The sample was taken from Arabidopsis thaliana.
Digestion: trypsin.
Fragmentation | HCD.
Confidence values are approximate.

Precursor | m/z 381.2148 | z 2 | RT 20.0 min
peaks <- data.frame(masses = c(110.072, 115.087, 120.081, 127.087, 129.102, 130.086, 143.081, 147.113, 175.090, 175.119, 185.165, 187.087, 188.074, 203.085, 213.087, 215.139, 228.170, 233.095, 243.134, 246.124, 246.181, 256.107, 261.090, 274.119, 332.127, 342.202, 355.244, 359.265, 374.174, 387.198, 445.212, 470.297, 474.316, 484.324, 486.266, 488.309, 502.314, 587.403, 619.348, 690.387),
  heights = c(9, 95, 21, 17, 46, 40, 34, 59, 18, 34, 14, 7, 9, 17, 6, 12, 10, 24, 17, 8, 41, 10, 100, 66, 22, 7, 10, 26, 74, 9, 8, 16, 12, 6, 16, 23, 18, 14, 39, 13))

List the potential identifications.
AAMELVK, firm, 99%

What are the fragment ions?
115.09 -> a2, 129.10 -> y1-H2O, 130.09 -> y1-NH3, 143.08 -> b2, 147.11 -> y1, 175.09 -> int(AM-CO), 203.09 -> int(AM), 215.14 -> int(EL-CO), 228.17 -> y2-H2O, 233.10 -> int(ME-CO), 243.13 -> int(EL), 246.12 -> a3, 246.18 -> y2, 256.11 -> b3-H2O, 261.09 -> int(ME), 274.12 -> b3, 332.13 -> int(AME), 342.20 -> int(ELV), 359.27 -> y3, 374.17 -> int(MEL), 445.21 -> int(AMEL), 470.30 -> y4-H2O, 488.31 -> y4, 619.35 -> y5, 690.39 -> y6

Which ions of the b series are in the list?
b2 and b3.

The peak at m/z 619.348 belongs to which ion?
It is y5 at m/z 619.348: the last 5 residues (MELVK), charge 1+.